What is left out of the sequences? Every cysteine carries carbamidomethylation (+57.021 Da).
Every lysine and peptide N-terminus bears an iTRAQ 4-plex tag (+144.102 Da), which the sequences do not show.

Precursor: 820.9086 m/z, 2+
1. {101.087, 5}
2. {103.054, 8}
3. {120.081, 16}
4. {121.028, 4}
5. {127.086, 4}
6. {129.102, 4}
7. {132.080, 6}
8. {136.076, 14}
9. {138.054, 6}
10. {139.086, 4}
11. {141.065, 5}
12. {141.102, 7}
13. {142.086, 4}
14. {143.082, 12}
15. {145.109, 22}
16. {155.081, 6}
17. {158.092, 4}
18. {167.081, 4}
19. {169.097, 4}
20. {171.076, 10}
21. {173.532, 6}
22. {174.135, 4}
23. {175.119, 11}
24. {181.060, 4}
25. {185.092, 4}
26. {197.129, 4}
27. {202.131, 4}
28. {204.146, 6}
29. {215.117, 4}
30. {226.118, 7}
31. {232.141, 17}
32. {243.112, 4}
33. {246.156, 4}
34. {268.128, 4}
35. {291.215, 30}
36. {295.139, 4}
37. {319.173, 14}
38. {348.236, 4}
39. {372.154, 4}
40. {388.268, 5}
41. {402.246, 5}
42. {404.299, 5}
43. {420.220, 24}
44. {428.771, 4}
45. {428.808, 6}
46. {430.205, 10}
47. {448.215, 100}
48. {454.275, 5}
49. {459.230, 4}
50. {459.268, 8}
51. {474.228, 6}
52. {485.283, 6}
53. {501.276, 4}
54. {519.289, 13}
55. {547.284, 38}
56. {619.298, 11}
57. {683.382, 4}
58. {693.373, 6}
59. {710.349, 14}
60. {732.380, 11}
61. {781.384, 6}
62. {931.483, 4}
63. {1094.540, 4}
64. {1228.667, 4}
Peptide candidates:
* SSEVYAQLCNVAR - 99%
Mass error: -5.1 ppm; Protein match: Latent-transforming growth factor beta-binding protein 2 (LTBP2, Q14767); Taxon: Homo sapiens; Measured neutral mass: 1639.803 Da; Residues the ladder does not order: N10-V11
Assignments:
| m/z | ion |
|---|---|
| 175.119 | y1 |
| 246.156 | y2 |
| 459.268 | y4 |
| 619.298 | y5 |
| 732.380 | y6 |
| 931.483 | y8 |
| 1094.540 | y9 |
| 232.141 | b1 |
| 319.173 | b2 |
| 448.215 | b3 |
| 547.284 | b4 |
| 710.349 | b5 |
| 781.384 | b6 |
| 158.092 | y1-NH3 |
| 430.205 | b3-H2O |
| 204.146 | a1 |
| 420.220 | a3 |
| 519.289 | a4 |
| 136.076 | Imm-Y |
| 145.109 | whole tag |

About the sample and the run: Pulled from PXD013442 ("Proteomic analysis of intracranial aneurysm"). The biological source of the sample is Homo sapiens. Sample conditions: material: brain vessel tissue; groups in itraq mix: control and three intracranial aneurysm subgroups (pooled). Proteins were digested with trypsin. MS instrument: LTQ Orbitrap | fragmentation: HCD.